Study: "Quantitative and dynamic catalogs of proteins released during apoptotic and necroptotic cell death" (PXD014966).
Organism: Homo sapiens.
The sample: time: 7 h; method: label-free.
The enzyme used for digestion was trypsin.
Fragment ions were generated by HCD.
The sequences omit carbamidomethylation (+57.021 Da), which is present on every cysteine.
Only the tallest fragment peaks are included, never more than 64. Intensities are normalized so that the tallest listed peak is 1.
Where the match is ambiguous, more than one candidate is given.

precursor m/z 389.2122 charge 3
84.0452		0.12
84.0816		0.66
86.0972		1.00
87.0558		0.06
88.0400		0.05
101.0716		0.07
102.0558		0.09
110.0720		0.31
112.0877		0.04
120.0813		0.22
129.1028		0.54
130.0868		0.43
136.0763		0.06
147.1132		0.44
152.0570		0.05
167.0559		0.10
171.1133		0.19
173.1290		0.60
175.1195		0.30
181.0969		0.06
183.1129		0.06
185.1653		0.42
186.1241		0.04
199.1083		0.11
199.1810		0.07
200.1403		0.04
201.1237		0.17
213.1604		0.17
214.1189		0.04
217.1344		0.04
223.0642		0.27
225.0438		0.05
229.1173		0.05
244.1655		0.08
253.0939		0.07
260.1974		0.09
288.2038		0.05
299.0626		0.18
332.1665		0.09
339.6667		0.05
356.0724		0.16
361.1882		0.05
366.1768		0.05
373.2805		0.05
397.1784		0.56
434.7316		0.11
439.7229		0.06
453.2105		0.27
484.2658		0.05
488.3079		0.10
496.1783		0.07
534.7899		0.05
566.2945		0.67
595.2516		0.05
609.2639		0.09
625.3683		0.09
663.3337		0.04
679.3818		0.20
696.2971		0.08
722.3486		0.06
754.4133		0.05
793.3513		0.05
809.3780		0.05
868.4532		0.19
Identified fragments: 147.1132 (y1), 260.1974 (y2), 373.2805 (y3), 488.3079 (y4), 625.3683 (y5), 754.4133 (y6), 868.4532 (y7), 434.7316 (y7(2+)), 484.2658 (y8(2+)), 534.7899 (y9(2+)), 199.1083 (b2), 339.6667 (b6(2+)), 793.3513 (b7), 397.1784 (b7(2+)), 129.1028 (y1-18), 130.0868 (y1-17), 181.0969 (b2-18), 171.1133 (a2), 366.1768 (internal-HDL), 496.1783 (internal-NEHD), 84.0452 (immonium E-18), 84.0816 (immonium K-17), 86.0972 (immonium L/I), 87.0558 (immonium N), 88.0400 (immonium D), 102.0558 (immonium E), 110.0720 (immonium H)
Sequences that fit:
1) PTVNEHDLLK, probability 99%
Formula: C51H84N14O17; Monoisotopic mass: 1164.6139 Da; Species: Homo sapiens; Observed mass: 1164.615 Da